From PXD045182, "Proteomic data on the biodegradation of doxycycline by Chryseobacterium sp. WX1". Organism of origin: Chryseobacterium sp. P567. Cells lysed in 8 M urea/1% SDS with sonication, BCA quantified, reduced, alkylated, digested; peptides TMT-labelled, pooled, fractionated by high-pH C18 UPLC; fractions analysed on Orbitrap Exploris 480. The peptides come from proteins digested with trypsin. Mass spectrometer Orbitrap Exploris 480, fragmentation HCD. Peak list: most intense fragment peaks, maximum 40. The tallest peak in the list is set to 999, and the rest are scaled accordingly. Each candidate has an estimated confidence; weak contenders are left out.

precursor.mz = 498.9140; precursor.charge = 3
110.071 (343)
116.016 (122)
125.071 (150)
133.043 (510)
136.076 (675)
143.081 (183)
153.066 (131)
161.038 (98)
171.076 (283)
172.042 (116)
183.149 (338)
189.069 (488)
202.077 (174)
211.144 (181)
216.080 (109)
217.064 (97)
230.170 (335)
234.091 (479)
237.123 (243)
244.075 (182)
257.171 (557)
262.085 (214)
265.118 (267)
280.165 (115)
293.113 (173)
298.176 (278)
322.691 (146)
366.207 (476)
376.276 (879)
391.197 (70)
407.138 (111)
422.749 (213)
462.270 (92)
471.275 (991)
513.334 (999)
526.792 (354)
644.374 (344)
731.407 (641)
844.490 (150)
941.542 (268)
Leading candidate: C(+57.02)TYEPLSMHK(+229.16) (0.99)
Modified residues: carbamidomethylation on C1 and a TMT 6/10/11-plex tag on K10
Theoretical neutral mass: 1493.7210 Da
Error: -0.5 ppm
Cleavages seen: 7 of 9
Assigned peaks:
110.071 (343) <imm H>
116.016 (122) <?>
125.071 (150) <?>
133.043 (510) <a1>
136.076 (675) <imm Y>
143.081 (183) <?>
153.066 (131) <?>
161.038 (98) <?>
171.076 (283) <?>
172.042 (116) <?>
183.149 (338) <internal PL-CO>
189.069 (488) <?>
202.077 (174) <?>
211.144 (181) <internal PL>
216.080 (109) <?>
217.064 (97) <?>
230.170 (335) <cleaved tag>
234.091 (479) <a2>
237.123 (243) <internal TY-CO>
244.075 (182) <b2-H2O>
257.171 (557) <y2++>
262.085 (214) <b2>
265.118 (267) <internal TY>
280.165 (115) <internal PLS-H2O>
293.113 (173) <internal YE>
298.176 (278) <internal PLS>
322.691 (146) <y3++>
366.207 (476) <y4++>
376.276 (879) <y1>
391.197 (70) <?>
407.138 (111) <b3-H2O>
422.749 (213) <y5++>
462.270 (92) <y6-H2O++>
471.275 (991) <y6++>
513.334 (999) <y2>
526.792 (354) <y7-H2O++>
644.374 (344) <y3>
731.407 (641) <y4>
844.490 (150) <y5>
941.542 (268) <y6>